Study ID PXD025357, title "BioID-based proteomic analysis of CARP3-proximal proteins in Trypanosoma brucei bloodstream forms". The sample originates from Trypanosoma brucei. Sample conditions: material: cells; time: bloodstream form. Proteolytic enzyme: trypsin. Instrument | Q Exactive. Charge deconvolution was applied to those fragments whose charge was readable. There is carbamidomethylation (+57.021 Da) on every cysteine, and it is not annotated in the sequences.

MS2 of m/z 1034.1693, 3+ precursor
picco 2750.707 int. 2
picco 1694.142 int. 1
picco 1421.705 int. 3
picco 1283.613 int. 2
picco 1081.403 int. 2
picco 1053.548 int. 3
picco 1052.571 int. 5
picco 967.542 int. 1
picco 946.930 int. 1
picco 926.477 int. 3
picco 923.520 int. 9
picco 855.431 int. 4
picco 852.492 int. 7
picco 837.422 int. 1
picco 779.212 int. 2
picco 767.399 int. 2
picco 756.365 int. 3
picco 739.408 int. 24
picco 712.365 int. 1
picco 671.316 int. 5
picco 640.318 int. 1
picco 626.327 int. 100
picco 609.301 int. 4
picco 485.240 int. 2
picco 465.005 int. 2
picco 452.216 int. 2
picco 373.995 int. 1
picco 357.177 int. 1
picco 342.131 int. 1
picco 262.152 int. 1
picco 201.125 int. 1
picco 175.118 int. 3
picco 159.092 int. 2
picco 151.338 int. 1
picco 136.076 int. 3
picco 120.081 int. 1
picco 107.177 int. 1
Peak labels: 626.327 = y5, 739.408 = y6, 923.520 = y8, 852.492 = y7, 1052.571 = y9, 609.301 = y5-NH3, 855.431 = b9, 175.118 = y1, 926.477 = b10, 756.365 = b8, 136.076 = immonium Y, 159.092 = immonium W, 452.216 = internal-PPQE, 837.422 = b9-H2O, 357.177 = internal-GDAL, 342.131 = internal-PDE
Likeliest peptide: WAAAGDALVAATPDESMYDIEAIIPPQER, probability 0.90
PTMs: none; Bond coverage: 9 of 28; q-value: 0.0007; Source protein: Uncharacterized protein (Tb06.30P15.360, Q586H9); Location: 320-348; Species: Trypanosoma brucei; Order taken from the database: W1-L8, A11-I20, P25-E28